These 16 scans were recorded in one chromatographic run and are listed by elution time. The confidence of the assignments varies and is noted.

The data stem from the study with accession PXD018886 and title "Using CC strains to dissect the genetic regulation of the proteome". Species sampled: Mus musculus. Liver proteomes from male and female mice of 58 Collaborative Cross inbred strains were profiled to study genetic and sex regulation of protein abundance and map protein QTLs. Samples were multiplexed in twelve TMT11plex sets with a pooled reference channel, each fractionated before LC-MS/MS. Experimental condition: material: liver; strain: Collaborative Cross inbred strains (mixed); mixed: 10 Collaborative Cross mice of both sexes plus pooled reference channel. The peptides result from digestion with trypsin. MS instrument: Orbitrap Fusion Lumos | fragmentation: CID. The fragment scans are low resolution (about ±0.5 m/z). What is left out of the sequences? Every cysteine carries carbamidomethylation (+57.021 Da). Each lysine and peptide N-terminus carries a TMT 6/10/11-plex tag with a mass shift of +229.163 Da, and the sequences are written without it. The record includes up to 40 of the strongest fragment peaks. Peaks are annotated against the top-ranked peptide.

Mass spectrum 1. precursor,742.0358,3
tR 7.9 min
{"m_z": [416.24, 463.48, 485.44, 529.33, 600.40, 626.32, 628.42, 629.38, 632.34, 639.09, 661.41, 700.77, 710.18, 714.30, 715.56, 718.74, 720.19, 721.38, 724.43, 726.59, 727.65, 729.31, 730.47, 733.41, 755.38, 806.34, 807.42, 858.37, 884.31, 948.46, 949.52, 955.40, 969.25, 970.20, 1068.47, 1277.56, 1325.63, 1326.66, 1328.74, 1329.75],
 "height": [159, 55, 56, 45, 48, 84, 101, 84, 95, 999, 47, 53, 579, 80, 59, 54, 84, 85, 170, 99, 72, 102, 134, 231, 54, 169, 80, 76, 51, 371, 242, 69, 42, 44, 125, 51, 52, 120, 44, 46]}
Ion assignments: 639.09 y12++; 710.18 b12++; 948.46 b8; 949.52 b8 iso1; 806.34 y8; 628.42 b11++; 807.42 y8 iso1; 485.44 y9++; 700.77 b12-H2O++; 661.41 b5; 969.25 y9
Top candidate: SSASVTGEPPLYPTGSDSSR
Reliability: possible, 60%
Other contenders: another sequence or form [possible, 40%]

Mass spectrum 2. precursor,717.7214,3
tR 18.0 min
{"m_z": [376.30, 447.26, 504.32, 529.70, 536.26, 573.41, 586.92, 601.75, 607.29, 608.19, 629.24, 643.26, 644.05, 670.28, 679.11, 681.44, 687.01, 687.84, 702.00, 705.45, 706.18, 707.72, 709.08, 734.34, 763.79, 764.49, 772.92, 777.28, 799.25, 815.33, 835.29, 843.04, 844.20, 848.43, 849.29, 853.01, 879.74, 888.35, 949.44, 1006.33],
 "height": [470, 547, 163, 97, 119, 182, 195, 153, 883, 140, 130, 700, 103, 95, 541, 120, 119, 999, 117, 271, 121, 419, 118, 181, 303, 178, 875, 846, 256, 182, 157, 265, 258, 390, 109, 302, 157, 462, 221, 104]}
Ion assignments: 687.84 b13++; 607.29 y3; 772.92 b15++; 777.28 y5; 643.26 b12-H2O++; 447.26 y2; 376.30 y1; 888.35 b17++; 848.43 y6; 763.79 b15-H2O++; 853.01 b16++; 949.44 b8; 586.92 b11-H2O++; 573.41 y9++; 734.34 b6; 835.29 b7; 601.75 y10++; 608.19 y3 iso1; 849.29 y6 iso1; 1006.33 b9
Top candidate: SASTSATNGPSLAGLCAK
Reliability: confident, 99%
Other contenders: none

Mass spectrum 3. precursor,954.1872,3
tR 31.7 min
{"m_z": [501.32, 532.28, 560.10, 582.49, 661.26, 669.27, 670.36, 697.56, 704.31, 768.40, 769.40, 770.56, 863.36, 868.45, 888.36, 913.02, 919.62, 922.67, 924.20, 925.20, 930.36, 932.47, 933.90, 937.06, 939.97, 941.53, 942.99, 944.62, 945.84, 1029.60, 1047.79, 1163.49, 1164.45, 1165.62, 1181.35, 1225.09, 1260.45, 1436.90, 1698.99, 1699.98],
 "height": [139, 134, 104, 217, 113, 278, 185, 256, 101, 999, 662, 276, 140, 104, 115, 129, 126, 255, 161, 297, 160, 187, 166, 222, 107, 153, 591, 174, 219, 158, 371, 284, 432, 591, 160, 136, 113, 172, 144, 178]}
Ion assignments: 768.40 y6 or b6; 1165.62 b23++; 1163.49 y10; 669.27 y5; 697.56 b5; 922.67 b8; 582.49 y10++; 933.90 b19++; 863.36 y17++; 501.32 b3; 532.28 y4; 919.62 y18++; 704.31 b13-H2O++
Top candidate: LASPVAPGTLTTSGGSAPAQVVHTQQR
Reliability: probable, 90%
Other contenders: none

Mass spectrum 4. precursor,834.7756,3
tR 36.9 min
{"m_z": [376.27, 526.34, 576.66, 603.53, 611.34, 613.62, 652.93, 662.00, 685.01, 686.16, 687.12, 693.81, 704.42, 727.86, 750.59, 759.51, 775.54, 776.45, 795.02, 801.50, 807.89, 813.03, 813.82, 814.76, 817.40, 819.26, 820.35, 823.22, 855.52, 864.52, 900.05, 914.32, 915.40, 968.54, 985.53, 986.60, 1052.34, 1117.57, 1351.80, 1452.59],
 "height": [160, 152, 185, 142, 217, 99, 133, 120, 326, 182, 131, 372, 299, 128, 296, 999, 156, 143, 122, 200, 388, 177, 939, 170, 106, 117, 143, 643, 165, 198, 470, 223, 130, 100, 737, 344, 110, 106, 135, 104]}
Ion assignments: 759.51 b11++; 985.53 y7; 900.05 b14++; 807.89 b12++; 693.81 b10++; 986.60 y7 iso1; 685.01 b10-H2O++; 704.42 y4; 750.59 b11-H2O++; 914.32 b6; 611.34 b9-H2O++; 801.50 b5; 864.52 b13++; 855.52 b13-H2O++; 376.27 y1; 775.54 y5; 526.34 b7++; 603.53 y3; 915.40 b6 iso1; 795.02 y12++; 968.54 y7-NH3
Top candidate: ENVDNLHTSM[Oxidation]MPLATNLK
Reliability: probable, 85%
Other contenders: ENVDNLHTSMM[Oxidation]PLATNLK [unlikely, 15%]

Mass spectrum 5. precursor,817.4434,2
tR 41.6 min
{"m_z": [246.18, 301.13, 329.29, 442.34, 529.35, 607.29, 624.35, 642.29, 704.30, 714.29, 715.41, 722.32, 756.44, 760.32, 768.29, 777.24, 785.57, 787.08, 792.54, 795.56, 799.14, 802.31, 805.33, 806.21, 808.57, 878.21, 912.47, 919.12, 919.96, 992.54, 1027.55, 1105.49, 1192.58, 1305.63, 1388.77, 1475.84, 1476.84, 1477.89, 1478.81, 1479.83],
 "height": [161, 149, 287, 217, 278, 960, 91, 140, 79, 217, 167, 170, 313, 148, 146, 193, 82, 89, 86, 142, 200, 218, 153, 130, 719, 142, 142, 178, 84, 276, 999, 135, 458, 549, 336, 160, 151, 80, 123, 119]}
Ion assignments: 1027.55 b8; 607.29 y5; 808.57 p-H2O++; 1305.63 y12; 1192.58 y11; 1388.77 b11; 756.44 b5; 329.29 b1; 529.35 b3; 992.54 y9; 442.34 b2; 722.32 y6; 246.18 y2; 301.13 a1; 912.47 b7; 795.56 b6-H2O; 1105.49 y10; 624.35 b4-H2O; 704.30 y6-H2O
Top candidate: VLSINGVDMTEAR
Reliability: confident, 99%
Other contenders: none

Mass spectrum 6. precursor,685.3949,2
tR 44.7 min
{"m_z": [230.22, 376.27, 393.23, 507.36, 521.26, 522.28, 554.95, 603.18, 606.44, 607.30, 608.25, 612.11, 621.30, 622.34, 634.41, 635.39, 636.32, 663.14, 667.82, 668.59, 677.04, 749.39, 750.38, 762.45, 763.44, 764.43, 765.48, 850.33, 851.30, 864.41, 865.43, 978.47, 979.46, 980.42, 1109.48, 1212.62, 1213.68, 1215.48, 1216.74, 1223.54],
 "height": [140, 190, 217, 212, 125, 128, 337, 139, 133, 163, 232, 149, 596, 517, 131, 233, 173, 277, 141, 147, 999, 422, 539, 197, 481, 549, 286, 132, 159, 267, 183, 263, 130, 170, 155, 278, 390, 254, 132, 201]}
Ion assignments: 621.30 b3; 750.38 b4; 749.39 y4; 864.41 y5; 393.23 b1; 507.36 y2; 376.27 y1; 865.43 y5 iso1
Top candidate: YLDELMK
Reliability: likely, 75%
Other contenders: YLEEVMK [unlikely, 5%]; another sequence or form [unlikely, 20%]

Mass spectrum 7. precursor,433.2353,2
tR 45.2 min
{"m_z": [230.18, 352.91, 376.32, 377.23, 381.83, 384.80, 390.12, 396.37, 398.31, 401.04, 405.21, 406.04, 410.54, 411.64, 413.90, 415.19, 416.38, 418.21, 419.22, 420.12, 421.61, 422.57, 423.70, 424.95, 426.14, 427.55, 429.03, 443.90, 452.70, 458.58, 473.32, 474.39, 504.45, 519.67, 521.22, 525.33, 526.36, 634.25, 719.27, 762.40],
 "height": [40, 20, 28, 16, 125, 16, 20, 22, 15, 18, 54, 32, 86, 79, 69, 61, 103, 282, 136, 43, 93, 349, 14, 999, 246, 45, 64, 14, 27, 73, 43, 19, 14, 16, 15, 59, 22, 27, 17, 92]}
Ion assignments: no ion series assigned
Top candidate: no reliable match

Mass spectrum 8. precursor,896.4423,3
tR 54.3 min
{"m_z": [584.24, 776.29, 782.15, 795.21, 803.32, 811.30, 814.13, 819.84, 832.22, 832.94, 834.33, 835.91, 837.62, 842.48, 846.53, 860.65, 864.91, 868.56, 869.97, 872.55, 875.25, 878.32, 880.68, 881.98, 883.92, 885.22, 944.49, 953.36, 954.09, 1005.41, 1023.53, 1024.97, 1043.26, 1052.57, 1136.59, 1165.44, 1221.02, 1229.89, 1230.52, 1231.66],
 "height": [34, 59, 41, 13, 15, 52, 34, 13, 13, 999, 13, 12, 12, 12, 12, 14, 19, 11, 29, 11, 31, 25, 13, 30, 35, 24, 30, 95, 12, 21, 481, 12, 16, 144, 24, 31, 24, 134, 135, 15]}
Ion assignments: 832.94 b13++; 1023.53 y10; 1052.57 b18++; 1230.52 b21++; 953.36 b16++; 776.29 b12++; 811.30 b5-H2O; 584.24 y5; 1165.44 b20++; 944.49 b16-H2O++; 1221.02 b21-H2O++; 1136.59 y11; 1005.41 y10-H2O
Top candidate: M[Oxidation]LSHDPDPNGELLPGSPTPEEPI
Reliability: probable, 90%
Other contenders: none

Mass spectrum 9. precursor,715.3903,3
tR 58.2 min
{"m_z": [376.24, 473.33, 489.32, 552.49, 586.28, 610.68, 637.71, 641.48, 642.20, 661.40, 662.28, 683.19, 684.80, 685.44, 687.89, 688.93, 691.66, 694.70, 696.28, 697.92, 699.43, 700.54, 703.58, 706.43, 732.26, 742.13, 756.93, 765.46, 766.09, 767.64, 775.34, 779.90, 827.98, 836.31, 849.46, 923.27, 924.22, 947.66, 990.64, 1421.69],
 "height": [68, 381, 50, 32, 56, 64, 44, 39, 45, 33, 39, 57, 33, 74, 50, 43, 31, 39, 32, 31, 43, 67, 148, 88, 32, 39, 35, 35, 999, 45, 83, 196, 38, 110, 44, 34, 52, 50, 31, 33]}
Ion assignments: 473.33 y2; 779.90 b12++; 836.31 b13++; 706.43 y4-NH3; 775.34 b5; 685.44 y10++; 376.24 y1; 586.28 y3; 637.71 b10++; 1421.69 b11; 552.49 b8++; 990.64 b7
Top candidate: EVAMDTNLNGFHLPK
Reliability: probable, 90%
Other contenders: none

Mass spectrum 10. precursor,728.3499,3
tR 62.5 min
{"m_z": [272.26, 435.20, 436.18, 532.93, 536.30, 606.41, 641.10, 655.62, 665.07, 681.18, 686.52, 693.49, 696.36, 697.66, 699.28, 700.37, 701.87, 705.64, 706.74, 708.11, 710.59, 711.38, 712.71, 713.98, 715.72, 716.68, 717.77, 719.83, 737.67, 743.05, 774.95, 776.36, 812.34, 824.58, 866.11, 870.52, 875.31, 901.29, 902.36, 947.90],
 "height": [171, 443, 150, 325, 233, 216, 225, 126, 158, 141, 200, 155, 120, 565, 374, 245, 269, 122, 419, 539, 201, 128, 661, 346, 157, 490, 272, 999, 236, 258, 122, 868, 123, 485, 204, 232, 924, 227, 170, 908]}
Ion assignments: 875.31 b13++; 712.71 y11++; 824.58 b12++; 435.20 y3; 699.28 y5; 532.93 b8++; 743.05 b11++; 536.30 y4; 901.29 b7; 606.41 b9++; 866.11 b13-H2O++; 686.52 b10++; 272.26 y2; 436.18 y3 iso1; 812.34 y6
Top candidate: SPEDTAAYFCIYTYPR
Reliability: probable, 90%
Other contenders: none

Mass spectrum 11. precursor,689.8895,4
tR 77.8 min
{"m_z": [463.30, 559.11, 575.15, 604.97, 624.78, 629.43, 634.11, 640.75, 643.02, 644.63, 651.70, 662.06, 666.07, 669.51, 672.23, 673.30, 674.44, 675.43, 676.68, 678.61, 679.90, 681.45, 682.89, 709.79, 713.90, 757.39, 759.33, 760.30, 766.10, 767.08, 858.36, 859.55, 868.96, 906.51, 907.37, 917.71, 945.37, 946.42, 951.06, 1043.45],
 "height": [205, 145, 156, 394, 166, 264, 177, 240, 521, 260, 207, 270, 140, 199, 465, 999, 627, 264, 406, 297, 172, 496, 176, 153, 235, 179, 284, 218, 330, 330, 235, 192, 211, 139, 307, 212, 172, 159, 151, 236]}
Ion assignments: 673.30 y4; 604.97 b10-H2O++ or y14+++; 766.10 y11++; 759.33 b5; 640.75 y9++; 858.36 b6; 463.30 y2; 945.37 b7; 709.79 y17+++; 559.11 b3; 906.51 y14++
Top candidate: ESLAEVSPALHLLQNHDPISK
Reliability: confident, 99%
Other contenders: none

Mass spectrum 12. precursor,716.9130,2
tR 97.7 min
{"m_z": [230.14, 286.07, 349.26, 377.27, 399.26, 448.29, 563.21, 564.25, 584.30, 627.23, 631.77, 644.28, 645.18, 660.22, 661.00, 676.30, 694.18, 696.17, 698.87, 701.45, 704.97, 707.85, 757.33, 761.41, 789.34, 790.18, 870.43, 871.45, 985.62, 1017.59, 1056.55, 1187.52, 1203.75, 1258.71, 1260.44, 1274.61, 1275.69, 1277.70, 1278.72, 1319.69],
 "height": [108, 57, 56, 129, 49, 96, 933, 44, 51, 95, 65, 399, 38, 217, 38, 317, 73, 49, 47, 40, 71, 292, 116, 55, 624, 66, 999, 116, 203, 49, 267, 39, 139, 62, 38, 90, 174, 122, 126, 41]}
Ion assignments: 870.43 y8; 563.21 b3; 789.34 b5; 644.28 y6; 676.30 b4; 707.85 p-H2O++; 1056.55 y10; 985.62 y9; 377.27 b1; 871.45 y8 iso1; 757.33 y7; 448.29 b2; 627.23 y6-NH3; 790.18 b5 iso1; 1258.71 b10; 349.26 a1; 761.41 a5; 1017.59 b7; 399.26 y4-NH3; 564.25 b3 iso1; 1187.52 b9; 645.18 y6 iso1
Top candidate: FADLIPMGLAR
Reliability: confident, 99%
Other contenders: none

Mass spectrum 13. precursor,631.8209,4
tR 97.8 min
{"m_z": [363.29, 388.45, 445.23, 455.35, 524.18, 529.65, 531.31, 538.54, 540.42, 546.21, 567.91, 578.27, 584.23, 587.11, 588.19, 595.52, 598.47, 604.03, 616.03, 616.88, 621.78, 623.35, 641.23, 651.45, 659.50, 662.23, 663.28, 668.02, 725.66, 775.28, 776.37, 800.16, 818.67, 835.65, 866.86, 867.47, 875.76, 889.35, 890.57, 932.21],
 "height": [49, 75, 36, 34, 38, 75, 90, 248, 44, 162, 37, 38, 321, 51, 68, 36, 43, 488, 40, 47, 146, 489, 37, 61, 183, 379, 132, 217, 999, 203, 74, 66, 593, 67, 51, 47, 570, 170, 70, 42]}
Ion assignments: 725.66 y12++; 818.67 y13++; 875.76 y14++; 604.03 y10++; 662.23 b4; 584.23 y14+++; 668.02 y11++; 775.28 b5; 889.35 b6; 546.21 y9-H2O++ or y13+++; 621.78 y15+++; 663.28 b4 iso1; 531.31 b3; 776.37 b5 iso1; 588.19 y4
Top candidate: ETAMINWDQPAEAIHNWIR
Reliability: confident, 99%
Other contenders: none

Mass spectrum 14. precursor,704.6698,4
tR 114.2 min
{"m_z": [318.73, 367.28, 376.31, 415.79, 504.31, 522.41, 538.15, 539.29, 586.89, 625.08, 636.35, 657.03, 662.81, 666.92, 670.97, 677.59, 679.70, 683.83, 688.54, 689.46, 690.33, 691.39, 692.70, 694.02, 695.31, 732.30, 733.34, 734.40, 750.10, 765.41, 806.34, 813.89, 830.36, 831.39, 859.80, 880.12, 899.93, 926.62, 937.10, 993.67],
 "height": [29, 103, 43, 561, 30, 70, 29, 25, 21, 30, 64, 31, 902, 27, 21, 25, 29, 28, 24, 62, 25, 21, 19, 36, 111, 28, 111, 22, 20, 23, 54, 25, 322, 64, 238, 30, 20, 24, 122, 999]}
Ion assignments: 993.67 b14++; 415.79 y5++; 830.36 y5; 937.10 b13++; 733.34 y4; 367.28 y4++; 636.35 y3; 831.39 y5 iso1; 806.34 b11++; 376.31 y1; 880.12 b12++; 318.73 y3++; 734.40 y4 iso1; 670.97 b8++
Top candidate: DLDIKPVTTGLFNLPPPYK
Reliability: confident, 99%
Other contenders: none

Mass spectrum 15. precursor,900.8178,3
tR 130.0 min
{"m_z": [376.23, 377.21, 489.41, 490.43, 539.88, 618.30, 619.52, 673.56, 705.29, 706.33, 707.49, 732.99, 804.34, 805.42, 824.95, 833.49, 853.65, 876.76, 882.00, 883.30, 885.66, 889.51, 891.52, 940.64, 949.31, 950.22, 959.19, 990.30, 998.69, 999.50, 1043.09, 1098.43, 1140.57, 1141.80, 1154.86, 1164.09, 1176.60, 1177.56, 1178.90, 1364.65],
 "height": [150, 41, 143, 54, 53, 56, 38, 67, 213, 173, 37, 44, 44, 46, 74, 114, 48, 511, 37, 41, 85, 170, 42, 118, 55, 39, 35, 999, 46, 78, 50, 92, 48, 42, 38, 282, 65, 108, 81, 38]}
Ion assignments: 705.29 y4; 889.51 b15-H2O++; 376.23 y1; 489.41 y2; 1176.60 b9; 618.30 y3; 490.43 y2 iso1; 998.69 b17++; 804.34 y5; 377.21 y1 iso1
Top candidate: MLGGNDFLVSVTNSMTVSELK
Reliability: probable, 90%
Other contenders: none

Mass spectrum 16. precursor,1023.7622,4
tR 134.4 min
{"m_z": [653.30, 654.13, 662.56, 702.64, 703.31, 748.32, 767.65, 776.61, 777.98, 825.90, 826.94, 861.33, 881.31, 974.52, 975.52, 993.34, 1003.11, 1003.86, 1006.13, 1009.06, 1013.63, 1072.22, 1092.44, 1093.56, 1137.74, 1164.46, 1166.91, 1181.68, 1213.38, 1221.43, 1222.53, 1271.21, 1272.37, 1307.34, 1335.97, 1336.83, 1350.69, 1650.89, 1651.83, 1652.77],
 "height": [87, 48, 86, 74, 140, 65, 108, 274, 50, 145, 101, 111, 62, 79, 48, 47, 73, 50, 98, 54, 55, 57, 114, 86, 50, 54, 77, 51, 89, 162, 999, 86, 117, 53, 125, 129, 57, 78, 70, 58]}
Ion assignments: 776.61 b13++; 1221.43 y23++; 825.90 b14++; 1335.97 y25++; 1272.37 b22++; 1092.44 y10; 861.33 b7; 662.56 b11++; 1271.21 y24++; 974.52 b8; 1650.89 b14; 1651.83 b14 iso1; 748.32 b6; 975.52 b8 iso1
Top candidate: ASATGMIIM[Oxidation]DSVEVPEENVLPNVSSLAGPFGCLNTAR
Reliability: possible, 60%
Other contenders: another sequence or form [possible, 40%]